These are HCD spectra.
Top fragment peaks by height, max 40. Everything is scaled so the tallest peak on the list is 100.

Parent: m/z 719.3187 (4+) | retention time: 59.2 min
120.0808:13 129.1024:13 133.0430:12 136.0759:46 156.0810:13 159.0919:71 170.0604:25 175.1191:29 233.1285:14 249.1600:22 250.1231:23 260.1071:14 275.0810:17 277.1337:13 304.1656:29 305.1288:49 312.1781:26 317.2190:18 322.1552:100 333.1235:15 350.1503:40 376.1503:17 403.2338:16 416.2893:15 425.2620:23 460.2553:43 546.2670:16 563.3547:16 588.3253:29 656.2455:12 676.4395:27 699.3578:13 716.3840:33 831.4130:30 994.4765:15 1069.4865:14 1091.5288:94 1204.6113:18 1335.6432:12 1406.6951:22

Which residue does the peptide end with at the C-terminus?
R, arginine.

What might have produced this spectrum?
1) WYINC[Carbamidomethyl]FGC[Carbamidomethyl]ETHAMLPYDQYLHR: 0.99

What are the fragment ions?
  175.12 y1
  312.18 y2
  425.26 y3
  588.33 y4
  716.38 y5
  831.41 y6
  994.48 y7
  1091.53 y8
  546.27 y8(2+)
  1204.61 y9
  1335.64 y10
  1406.70 y11
  1069.49 y17(2+)
  350.15 b2
  699.36 y5-NH3
  322.16 a2
  275.08 int(NC[Carbamidomethyl])
  376.15 int(PYD)
  120.08 immonium F
  133.04 immonium C(cam)
  136.08 immonium Y
  159.09 immonium W

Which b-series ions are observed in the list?
b2.